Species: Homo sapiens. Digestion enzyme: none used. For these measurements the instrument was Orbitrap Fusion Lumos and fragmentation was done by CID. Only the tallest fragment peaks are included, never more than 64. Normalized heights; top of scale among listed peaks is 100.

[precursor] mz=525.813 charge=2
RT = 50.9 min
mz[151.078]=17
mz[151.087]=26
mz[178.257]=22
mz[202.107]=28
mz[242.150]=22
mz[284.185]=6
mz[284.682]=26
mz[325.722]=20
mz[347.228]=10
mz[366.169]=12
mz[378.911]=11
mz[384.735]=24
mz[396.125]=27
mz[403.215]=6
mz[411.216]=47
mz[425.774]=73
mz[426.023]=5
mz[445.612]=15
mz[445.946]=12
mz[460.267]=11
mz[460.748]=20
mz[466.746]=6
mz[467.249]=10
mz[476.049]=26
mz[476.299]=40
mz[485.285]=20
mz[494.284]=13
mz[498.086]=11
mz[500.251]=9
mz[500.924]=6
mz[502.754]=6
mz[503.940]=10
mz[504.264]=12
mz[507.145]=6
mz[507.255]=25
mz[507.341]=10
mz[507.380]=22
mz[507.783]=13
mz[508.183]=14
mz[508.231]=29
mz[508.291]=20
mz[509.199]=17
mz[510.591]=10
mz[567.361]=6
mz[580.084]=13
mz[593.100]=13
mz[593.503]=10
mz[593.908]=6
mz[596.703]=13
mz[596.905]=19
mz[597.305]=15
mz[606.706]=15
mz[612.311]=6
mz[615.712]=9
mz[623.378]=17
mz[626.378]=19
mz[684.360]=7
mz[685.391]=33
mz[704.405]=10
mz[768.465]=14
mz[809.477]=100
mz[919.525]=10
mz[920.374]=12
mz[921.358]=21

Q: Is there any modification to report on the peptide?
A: Negative.

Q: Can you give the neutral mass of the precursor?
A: 1049.611 Da [(m/z − 1.00728) × 2].

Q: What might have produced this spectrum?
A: IQSVYISKI (0.95)

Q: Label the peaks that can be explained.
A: [(347.228, "y3+"), (623.378, "y5+"), (809.477, "y7+"), (242.150, "b2+"), (704.405, "b6+"), (919.525, "b8+"), (460.267, "b8++")]

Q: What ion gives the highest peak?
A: The m/z 809.477 peak is y7+, meaning the last 7 residues (SVYISKI), charge 1+.